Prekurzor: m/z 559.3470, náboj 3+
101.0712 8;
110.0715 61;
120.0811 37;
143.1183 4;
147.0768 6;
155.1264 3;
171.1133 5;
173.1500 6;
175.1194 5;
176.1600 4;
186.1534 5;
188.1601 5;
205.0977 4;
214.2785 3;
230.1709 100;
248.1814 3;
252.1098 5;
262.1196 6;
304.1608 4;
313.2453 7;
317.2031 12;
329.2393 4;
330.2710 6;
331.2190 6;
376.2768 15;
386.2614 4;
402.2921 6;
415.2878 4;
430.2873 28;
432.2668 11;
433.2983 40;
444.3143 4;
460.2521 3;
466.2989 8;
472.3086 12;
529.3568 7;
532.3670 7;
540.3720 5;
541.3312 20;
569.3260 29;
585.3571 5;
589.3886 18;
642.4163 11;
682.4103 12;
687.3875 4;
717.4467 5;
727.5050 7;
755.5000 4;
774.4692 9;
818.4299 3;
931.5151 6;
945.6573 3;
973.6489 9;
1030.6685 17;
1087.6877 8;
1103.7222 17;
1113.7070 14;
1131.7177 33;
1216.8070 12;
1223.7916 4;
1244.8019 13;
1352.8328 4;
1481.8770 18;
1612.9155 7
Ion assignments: y1 (376.2768), y2 (433.2983), y3 (532.3670), y4 (589.3886), y6 (717.4467), y7 (774.4692), b3 (472.3086), b5 (642.4163), b6 (755.5000), y2-H2O (415.2878), a3 (444.3143), a6 (727.5050), int FGG (262.1196), F immonium (120.0811), intact tag (230.1709)
Proposed sequence: GGK(tmt)IGLFGGAGVGK(tmt) (99%)
Mods: a TMT 6/10/11-plex tag on K3 and a TMT 6/10/11-plex tag on K14; Calculated monoisotopic mass: 1675.0187 Da; Precursor error: +0.3 ppm; Bonds covered: 9 of 13; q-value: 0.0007; Protein's organism: Homo sapiens

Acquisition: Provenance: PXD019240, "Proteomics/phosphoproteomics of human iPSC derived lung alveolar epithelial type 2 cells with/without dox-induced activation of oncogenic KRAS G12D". Sample origin: Homo sapiens. Experimental condition: strain: iPSC line with NKX2-1 GFP and SFTPC tdTomato reporters; material: iPSC-derived alveolar epithelial type 2 cells; genotype: doxycycline-inducible KRAS G12D in AAVS1; extract: whole proteome; tmt mix: doxycycline vs vehicle. Proteolytic enzyme: trypsin. Spectra were acquired on Q Exactive HF-X. Fragment m/z values are singly charged equivalents where a charge could be assigned, and as recorded otherwise.